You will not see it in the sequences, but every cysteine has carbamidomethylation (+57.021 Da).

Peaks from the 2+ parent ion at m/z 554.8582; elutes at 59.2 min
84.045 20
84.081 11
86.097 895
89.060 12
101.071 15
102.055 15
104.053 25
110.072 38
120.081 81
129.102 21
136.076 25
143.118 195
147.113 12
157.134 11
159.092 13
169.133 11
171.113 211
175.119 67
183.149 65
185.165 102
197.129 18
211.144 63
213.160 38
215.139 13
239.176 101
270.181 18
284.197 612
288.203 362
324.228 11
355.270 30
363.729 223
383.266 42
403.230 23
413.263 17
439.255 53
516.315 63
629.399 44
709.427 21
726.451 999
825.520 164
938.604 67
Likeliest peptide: GIIVPIIDLR
Chance of being right: 99%
PTMs: none | Chemical formula: C52H93N13O13 | Theoretical neutral mass: 1107.7016 Da | Explained intensity: 91% | Source protein: Chemotaxis protein CheW (cheW3, Q0K4P2) | Location: 58-67 | Taxon: Cupriavidus necator | Neutral mass: 1107.702 Da
Annotation: 175.119: y1 +R, 288.203: y2 +L, 403.230: y3 +D, 516.315: y4 +I, 629.399: y5 +I, 726.451: y6 +P, 363.729: y6 2+, 825.520: y7 +V, 413.263: y7 2+, 938.604: y8 +I, 171.113: b2 +GI, 284.197: b3 +I, 383.266: b4 +V, 709.427: y6-NH3, 143.118: a2, 355.270: a4, 169.133: VP-CO internal, 183.149: PI-CO internal, 185.165: IV-CO internal, 197.129: VP internal, 211.144: PI internal, 213.160: IV internal, 324.228: PII internal, 439.255: PIID internal, 86.097: Imm-L/I

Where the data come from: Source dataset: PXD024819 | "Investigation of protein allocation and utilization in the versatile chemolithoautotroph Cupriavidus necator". The specimen is from Cupriavidus necator H16. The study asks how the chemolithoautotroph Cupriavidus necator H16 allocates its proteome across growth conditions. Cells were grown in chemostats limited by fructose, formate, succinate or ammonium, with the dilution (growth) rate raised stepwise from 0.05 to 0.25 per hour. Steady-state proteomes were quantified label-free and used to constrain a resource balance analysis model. The sample was digested using trypsin. MS instrument: Q Exactive HF | fragmentation: HCD.